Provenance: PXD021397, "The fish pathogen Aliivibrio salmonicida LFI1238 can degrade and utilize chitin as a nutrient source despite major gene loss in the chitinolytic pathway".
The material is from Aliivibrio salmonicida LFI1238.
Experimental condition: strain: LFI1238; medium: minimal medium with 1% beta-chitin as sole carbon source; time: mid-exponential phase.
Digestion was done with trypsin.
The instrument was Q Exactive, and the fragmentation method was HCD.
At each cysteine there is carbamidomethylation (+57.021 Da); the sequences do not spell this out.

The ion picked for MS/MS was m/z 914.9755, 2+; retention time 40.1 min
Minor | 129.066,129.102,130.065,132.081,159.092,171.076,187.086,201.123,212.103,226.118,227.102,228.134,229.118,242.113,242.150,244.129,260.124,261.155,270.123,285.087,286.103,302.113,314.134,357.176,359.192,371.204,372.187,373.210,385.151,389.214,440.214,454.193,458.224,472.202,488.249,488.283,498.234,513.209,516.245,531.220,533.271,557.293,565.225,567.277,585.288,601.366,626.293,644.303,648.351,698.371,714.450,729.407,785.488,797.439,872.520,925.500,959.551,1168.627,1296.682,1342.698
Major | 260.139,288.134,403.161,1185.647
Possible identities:
  TWDLQPESSAIIVQNK	99%
Calculated monoisotopic mass: 1827.9367 Da | Share of listed intensity explained: 80% | Bond coverage: 12 of 15 | Organism: Aliivibrio salmonicida
Labelled peaks:
- b3, 403.16
- y11, 1185.65
- b2, 288.13
- a2, 260.14
- y4, 488.28
- internal PESSAI, 585.29
- y5, 601.37
- internal WD, 302.11
- b4, 516.25
- y2, 261.16
- internal DL-CO, 201.12
- internal PESSA, 472.20
- y3-NH3, 372.19
- internal DL, 229.12
- y3, 389.21
- y3-H2O, 371.20
- internal PES, 314.13
- internal PE, 227.10
- a4, 488.25
- immonium W, 159.09
- y12-NH3, 1296.68
- b5-H2O, 626.29
- y9, 959.55
- internal LQ, 242.15
- y6, 714.45
- internal DLQ, 357.18
- y11-NH3, 1168.63
- b4-H2O, 498.23
- b5, 644.30
- b3-H2O, 385.15
- y8, 872.52
- y1-H2O, 129.10
- b2-H2O, 270.12
- internal SSAI, 359.19
- internal VQ, 228.13
- y12-H2O(2+), 648.35
- internal QP, 226.12
- y2-NH3, 244.13
- y7, 785.49